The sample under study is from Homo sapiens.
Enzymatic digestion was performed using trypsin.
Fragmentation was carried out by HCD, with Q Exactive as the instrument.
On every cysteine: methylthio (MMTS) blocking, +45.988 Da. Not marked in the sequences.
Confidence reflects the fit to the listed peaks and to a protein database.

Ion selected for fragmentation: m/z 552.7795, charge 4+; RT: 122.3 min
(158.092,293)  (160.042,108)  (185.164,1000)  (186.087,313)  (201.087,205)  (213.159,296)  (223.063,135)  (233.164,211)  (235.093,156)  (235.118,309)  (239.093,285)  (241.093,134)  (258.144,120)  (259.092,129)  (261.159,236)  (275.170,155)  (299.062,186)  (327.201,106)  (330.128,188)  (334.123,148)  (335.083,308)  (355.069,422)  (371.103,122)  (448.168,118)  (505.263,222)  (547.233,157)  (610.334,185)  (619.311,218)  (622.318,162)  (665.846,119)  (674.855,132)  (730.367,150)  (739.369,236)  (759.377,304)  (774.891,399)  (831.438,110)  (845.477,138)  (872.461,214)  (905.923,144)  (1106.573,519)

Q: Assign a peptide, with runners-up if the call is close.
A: LVNACLAEELPHIHAFEQK - confident, 99%

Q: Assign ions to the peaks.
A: 275.170: y2+ | 622.318: y5+ | 759.377: y6+ | 872.461: y7+ | 505.263: y8++ | 1106.573: y9+ | 610.334: y10++ | 674.855: y11++ | 739.369: y12++ | 774.891: y13++ | 831.438: y14++ | 905.923: y15++ | 213.159: b2+ | 327.201: b3+ | 547.233: b5+ | 258.144: y2-NH3+ | 665.846: y11-H2O++ | 730.367: y12-H2O++ | 185.164: a2+ | 158.092: internal NA-CO | 186.087: internal NA | 201.087: internal AE | 235.118: internal PH | 259.092: internal EE | 330.128: internal AEE | 334.123: internal ACL | 335.083: internal NAC | 448.168: internal NACL